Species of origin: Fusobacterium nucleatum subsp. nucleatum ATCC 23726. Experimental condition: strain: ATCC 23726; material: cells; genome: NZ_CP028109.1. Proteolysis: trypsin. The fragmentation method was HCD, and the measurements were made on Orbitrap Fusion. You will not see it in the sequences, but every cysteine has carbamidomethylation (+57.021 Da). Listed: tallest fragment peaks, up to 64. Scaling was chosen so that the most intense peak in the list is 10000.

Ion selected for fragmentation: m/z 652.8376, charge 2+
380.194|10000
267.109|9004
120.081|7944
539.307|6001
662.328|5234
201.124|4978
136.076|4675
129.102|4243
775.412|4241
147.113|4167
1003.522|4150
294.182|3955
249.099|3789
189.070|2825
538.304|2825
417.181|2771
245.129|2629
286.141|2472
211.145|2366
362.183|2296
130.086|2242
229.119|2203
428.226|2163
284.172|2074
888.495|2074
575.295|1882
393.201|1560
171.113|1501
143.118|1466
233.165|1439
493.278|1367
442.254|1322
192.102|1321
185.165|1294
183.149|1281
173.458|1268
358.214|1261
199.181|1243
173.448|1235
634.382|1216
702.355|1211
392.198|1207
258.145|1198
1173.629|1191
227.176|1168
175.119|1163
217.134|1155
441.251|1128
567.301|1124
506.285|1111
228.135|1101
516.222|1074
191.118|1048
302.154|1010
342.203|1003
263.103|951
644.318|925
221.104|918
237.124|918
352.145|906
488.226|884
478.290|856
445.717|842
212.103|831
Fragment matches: y1+ (147.11), y2+ (284.17), y4+ (428.23), y5+ (575.30), y6+ (662.33), y7+ (775.41), y8+ (888.50), y9+ (1003.52), y11+ (1173.63), b2+ (189.07), b3+ (302.15), b4+ (417.18), y1-H2O+ (129.10), y1-NH3+ (130.09), internal GID (286.14), internal IDL (342.20), imm(F) (120.08)
Hits:
  MGIDLLSFSGHK [confident]
Mods: none; Formula: C58H93N15O17S; Calculated monoisotopic mass: 1303.6595 Da; Explained intensity: 35%; Bonds covered: 10 of 11; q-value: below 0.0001; Organism: Fusobacterium nucleatum; Precursor neutral mass: 1303.661 Da; Stretches of unproven order: S9-G10